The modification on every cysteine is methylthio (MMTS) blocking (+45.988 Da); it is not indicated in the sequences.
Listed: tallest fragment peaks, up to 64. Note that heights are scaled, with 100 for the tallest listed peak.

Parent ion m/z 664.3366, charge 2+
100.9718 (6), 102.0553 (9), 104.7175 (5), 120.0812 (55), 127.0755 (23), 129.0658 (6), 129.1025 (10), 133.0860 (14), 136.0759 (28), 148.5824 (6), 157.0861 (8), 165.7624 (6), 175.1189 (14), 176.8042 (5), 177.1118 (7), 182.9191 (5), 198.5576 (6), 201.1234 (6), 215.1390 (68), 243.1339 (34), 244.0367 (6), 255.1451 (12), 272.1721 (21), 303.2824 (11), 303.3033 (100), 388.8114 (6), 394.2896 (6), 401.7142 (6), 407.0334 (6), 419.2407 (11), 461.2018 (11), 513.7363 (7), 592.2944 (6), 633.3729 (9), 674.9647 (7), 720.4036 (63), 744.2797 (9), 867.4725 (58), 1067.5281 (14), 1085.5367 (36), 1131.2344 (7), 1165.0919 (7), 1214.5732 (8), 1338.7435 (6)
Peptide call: LEW(+31.99)FSTLFPR
P(correct): 90%
Modifications: dioxidation on W3 | Formula: C64H90N14O17 | Theoretical neutral mass: 1326.6608 Da | Error: -1.6 ppm | Backbone bonds with an ion: 8 of 9 | Source protein: Pre-mRNA-splicing factor 38B (Prpf38b, Q80SY5) | Order not shown by the fragments: T6-L7
Ions assigned:
a2	215.1390
y6	720.4036
y7	867.4725
imm. F	120.0812
y8	1085.5367
b2	243.1339
y2	272.1721
y8-H2O	1067.5281
y1	175.1189
y2-NH3	255.1451
y3	419.2407
b3	461.2018
y5	633.3729
imm. E	102.0553
y9	1214.5732

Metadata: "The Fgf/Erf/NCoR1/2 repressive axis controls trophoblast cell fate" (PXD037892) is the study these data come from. The biological material was derived from Mus musculus. Experimental condition: strain: TSGFP trophoblast stem cell line; material: trophoblast stem cells; genotype: Tbl1x-3xFlag overexpression; treatment: PD0325901; dose: 3 µM; extract: anti-FLAG co-immunoprecipitation of nuclear extract, on-bead digest; method: Q Exactive HF. Proteins were digested with trypsin. The fragments were produced by HCD.